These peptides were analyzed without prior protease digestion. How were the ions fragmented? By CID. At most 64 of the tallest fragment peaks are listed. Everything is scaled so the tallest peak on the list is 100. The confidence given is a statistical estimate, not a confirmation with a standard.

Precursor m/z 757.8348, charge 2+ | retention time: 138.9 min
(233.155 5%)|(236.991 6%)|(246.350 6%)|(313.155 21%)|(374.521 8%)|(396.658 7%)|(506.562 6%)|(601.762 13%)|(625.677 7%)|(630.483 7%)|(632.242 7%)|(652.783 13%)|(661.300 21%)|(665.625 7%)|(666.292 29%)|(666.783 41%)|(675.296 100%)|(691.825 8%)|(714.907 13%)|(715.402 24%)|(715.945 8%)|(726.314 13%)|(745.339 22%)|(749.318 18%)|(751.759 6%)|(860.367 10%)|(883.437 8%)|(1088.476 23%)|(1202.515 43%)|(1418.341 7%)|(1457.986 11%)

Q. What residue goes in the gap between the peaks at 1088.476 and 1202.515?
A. A residue mass of 114.043, that of asparagine (N), matches the observed gap of 114.039.

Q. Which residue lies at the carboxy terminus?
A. F = phenylalanine.

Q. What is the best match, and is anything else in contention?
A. {"KDASDDLDDLNFF": "99%"}

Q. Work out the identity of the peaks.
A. {"313.155": "y2+", "601.762": "b11++", "666.292": "b12-H2O++", "666.783": "b12-NH3++", "675.296": "b12++", "745.339": "b7+", "749.318": "p-NH3++", "860.367": "b8+", "1088.476": "b10+", "1202.515": "b11+"}

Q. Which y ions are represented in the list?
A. y2.

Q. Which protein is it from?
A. Eukaryotic translation initiation factor 2 subunit 2 (EIF2S2, P20042), residues 64 to 76.

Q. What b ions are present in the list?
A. b7, b8, b10, b11 and b12.